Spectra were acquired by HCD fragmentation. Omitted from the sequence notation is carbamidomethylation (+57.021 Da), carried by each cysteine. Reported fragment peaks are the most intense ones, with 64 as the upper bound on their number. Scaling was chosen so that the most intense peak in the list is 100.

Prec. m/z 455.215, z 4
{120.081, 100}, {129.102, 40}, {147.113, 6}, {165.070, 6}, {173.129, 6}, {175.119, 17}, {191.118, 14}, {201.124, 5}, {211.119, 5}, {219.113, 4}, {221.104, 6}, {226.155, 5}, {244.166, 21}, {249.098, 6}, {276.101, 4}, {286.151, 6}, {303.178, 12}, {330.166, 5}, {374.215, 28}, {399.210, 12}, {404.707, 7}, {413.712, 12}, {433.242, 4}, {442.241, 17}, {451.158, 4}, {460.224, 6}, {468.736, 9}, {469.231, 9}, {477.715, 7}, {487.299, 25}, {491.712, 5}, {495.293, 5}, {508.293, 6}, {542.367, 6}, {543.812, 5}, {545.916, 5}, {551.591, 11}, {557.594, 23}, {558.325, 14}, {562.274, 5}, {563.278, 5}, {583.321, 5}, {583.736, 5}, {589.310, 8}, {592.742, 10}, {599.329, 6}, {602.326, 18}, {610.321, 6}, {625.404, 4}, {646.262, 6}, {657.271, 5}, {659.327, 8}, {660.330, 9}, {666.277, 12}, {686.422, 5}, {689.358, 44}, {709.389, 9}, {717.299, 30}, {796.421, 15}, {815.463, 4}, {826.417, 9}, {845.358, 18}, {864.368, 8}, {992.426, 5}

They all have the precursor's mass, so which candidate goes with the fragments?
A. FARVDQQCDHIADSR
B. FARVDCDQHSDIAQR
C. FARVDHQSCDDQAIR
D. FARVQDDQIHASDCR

FARVDCDQHSDIAQR, choice B.

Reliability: 99%
Fragment ions: 120.08 [imm. F] | 689.36 [y6] | 374.22 [y3] | 487.30 [y4] | 557.59 [y14^3] | 602.33 [y5] | 175.12 [y1] | 442.24 [internal ARVD] | 191.12 [a2] | 303.18 [y2] | 666.28 [b11^2] | 413.71 [y7^2] | 468.74 [y8-18^2] | 826.42 [y7] | 469.23 [y8-17^2] | 589.31 [b5] | 864.37 [b7] | 404.71 [y7-18^2] | 286.15 [y2-17] | 992.43 [b8] | 657.27 [b11-18^2] | 219.11 [b2]